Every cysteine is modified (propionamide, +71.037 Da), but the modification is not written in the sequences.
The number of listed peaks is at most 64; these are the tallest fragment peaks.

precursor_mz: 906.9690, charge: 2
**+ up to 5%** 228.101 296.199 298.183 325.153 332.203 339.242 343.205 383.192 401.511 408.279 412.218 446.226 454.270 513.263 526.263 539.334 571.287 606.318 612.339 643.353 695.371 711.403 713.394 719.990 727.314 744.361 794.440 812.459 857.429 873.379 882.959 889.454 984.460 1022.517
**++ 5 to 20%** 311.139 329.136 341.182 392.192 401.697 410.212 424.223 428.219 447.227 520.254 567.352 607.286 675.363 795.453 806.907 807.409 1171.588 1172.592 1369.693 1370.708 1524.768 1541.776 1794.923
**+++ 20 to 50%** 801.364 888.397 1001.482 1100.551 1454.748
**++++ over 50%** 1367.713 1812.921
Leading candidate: VTASSPVAVLSGHSCAQK
Estimated confidence: high, 99%
Alternatives: none close
Modified residues: only the fixed ones | Chemical formula: C76H129N23O26S | Calculated monoisotopic mass: 1811.9200 Da | Bonds covered: 12 of 17 | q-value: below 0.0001 | From protein: IgGFc-binding protein (FCGBP, Q9Y6R7) | Taxon: Homo sapiens
Peak assignments: 520.254 -> y4; 607.286 -> y5; 801.364 -> y7; 888.397 -> y8; 1001.482 -> y9; 1100.551 -> y10; 1171.588 -> y11; 1367.713 -> y13; 1454.748 -> y14; 1541.776 -> y15; 806.907 -> y16²⁺; 857.429 -> y17²⁺; 446.226 -> b5; 812.459 -> b9; 727.314 -> y6-NH3; 984.460 -> y9-NH3; 675.363 -> y13-H2O²⁺; 1524.768 -> y15-NH3; 341.182 -> b4-H2O; 428.219 -> b5-H2O; 695.371 -> b8-H2O; 794.440 -> b9-H2O; 1812.921 -> p; 567.352 -> int(PVAVLS); 807.409 -> y16²⁺ isotope; 1172.592 -> y11 isotope

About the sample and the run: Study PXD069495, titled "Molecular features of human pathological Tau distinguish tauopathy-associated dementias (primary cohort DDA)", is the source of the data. Material from Homo sapiens was analysed. Sample details: material: cerebral cortex; clinical group: Alzheimer disease; extract: sarkosyl-insoluble fraction. Digestion: trypsin. Instrument = timsTOF Pro.